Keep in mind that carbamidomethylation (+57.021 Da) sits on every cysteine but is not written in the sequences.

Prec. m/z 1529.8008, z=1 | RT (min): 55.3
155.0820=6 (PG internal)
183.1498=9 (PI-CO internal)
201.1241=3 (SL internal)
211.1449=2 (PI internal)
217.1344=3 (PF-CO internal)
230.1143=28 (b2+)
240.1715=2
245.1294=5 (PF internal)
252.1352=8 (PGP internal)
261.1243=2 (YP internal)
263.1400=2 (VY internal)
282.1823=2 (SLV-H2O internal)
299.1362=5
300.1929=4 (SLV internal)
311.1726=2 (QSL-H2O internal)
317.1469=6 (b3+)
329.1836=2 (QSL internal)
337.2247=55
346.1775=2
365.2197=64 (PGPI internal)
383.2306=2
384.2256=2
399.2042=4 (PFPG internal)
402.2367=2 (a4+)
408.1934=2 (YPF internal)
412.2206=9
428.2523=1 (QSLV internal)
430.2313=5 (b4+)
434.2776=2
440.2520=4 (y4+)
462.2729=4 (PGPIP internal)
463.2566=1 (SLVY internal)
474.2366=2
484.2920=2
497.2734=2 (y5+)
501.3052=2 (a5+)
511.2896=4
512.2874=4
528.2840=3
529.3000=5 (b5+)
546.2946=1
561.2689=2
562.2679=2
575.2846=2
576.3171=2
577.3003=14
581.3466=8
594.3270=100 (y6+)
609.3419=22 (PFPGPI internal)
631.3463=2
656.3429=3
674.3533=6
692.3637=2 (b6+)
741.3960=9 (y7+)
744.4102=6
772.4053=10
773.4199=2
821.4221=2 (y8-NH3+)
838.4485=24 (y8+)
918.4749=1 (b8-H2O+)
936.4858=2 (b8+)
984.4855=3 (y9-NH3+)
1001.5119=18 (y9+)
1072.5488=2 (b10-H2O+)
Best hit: TQSLVYPFPGPIPN
Conf.: 99%
Modified residues: none; Monoisotopic mass: 1528.7926 Da; Precursor mass error: +0.6 ppm; Matched intensity: 70%; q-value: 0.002; From protein: Beta-casein (CSN2, P02666); Residues: 70-83; Protein's organism: Bos taurus; Neutral mass: 1528.794 Da

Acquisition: Origin (species): Faecalibacterium duncaniae. Experimental condition: strain: A2-165; medium: BHIS-GAC (brain heart infusion, yeast extract, glucose, acetate, cysteine); material: culture supernatant; extract: Oasis HLB solid-phase extraction, 10 kDa filtrate (peptides); time: 25 h (late stationary phase). Data were acquired on peptides that had not been treated with a protease. Instrument: Orbitrap Fusion Lumos, HCD.